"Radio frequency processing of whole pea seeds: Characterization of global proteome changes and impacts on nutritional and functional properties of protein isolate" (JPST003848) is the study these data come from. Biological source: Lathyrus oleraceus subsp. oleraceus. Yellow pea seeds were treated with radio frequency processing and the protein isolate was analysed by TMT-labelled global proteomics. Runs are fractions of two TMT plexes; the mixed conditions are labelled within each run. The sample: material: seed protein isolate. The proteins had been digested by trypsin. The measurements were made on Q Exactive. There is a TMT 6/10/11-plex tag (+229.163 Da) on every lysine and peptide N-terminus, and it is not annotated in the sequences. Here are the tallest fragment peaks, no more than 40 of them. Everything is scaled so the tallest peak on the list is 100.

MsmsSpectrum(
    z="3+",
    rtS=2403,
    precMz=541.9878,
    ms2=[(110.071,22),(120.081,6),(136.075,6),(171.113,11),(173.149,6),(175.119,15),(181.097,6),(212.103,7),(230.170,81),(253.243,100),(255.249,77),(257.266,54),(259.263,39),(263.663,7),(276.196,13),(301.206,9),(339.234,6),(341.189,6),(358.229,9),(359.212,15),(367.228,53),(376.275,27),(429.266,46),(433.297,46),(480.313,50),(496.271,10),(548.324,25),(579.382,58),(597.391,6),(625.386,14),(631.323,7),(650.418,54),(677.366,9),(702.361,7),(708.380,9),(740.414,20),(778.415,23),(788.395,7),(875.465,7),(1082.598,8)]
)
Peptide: HLVAVPTEDGK [99%]
Modifications: only the fixed ones | Calculated mass: 1622.9398 Da | Precursor error: +1.1 ppm | Matched intensity: 47% | Bonds covered: 10 of 10 | Protein: GTP-binding protein (KIW84_057058, Q08151) | Order taken from the database: none
Ions assigned:
m/z 110.071: imm H
m/z 230.170: whole tag
m/z 339.234: a1
m/z 367.228: b1
m/z 376.275: y1
m/z 433.297: y2
m/z 480.313: b2
m/z 548.324: y3
m/z 579.382: b3
m/z 650.418: b4
m/z 677.366: y4
m/z 778.415: y5
m/z 875.465: y6